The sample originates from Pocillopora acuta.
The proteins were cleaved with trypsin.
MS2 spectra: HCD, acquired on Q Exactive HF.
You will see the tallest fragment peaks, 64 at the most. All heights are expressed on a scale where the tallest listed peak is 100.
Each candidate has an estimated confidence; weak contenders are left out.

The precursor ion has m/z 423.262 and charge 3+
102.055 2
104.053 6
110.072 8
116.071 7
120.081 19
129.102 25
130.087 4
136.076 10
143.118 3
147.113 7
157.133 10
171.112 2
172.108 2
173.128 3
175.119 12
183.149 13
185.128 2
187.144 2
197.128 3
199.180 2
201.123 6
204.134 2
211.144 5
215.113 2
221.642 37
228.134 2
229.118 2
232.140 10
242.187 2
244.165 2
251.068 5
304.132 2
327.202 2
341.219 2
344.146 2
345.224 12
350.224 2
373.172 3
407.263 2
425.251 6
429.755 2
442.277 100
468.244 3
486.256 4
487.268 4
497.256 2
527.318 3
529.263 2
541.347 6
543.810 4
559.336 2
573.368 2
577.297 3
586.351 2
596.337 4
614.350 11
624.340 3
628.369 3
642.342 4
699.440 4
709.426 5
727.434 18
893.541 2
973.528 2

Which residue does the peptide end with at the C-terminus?
R, arginine.

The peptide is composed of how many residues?
A total of 12 residues.

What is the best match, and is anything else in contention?
IKAVDSLVPIGR (prob. 0.98)

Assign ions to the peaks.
{"442.277": "y4", "221.642": "y4^2", "727.434": "b7", "183.149": "PI-CO internal", "175.119": "y1", "345.224": "y3", "614.350": "b6", "232.140": "y2", "201.123": "SL internal", "541.347": "y5", "425.251": "y4-NH3", "709.426": "b7-H2O", "211.144": "PI internal", "596.337": "b6-H2O", "699.440": "a7", "197.128": "VP internal", "143.118": "AV-CO internal", "373.172": "AVDS internal", "527.318": "b5", "173.128": "SL-CO internal", "242.187": "b2", "171.112": "AV internal", "215.113": "y2-NH3", "586.351": "a6"}

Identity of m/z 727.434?
You are looking at b7 at m/z 727.434, which corresponds to the first 7 residues (IKAVDSL), charge 1+.

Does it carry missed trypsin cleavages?
Yes: after K2 (1 in all).